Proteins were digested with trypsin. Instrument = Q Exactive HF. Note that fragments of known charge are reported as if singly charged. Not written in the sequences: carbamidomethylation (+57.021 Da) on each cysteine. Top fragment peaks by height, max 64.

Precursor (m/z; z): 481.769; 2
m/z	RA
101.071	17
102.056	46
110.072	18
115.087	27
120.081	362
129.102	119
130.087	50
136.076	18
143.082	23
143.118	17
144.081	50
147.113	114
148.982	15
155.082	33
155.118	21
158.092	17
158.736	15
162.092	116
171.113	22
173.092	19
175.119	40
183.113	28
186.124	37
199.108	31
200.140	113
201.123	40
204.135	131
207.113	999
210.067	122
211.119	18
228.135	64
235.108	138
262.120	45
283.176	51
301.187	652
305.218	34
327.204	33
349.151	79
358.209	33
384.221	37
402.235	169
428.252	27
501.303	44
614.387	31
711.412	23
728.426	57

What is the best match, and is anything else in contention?
1. SFNLVTPGK: high

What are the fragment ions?
147.113: y1+ +K, 204.135: y2+ +G, 301.187: y3+ +P, 402.235: y4+ +T, 501.303: y5+ +V, 614.387: y6+ +L, 728.426: y7+ +N, 235.108: b2+ +SF, 349.151: b3+ +N, 129.102: y1-H2O+, 130.087: y1-NH3+, 186.124: y2-H2O+, 283.176: y3-H2O+, 384.221: y4-H2O+, 207.113: a2+, 155.082: int PG, 171.113: int TP-CO, 183.113: int VT-H2O, 199.108: int TP, 200.140: int NL-CO, 201.123: int VT, 228.135: int NL, 262.120: int FN, 327.204: int NLV, 428.252: int NLVT, 120.081: immonium F

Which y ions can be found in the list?
y1, y2, y3, y4, y5, y6 and y7.

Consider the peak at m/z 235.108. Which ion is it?
That peak, m/z 235.108, is b2+: the first 2 residues (SF), charge 1+.

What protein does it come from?
Inorganic pyrophosphatase (ppa, Q0KDM7), residues 2 to 10.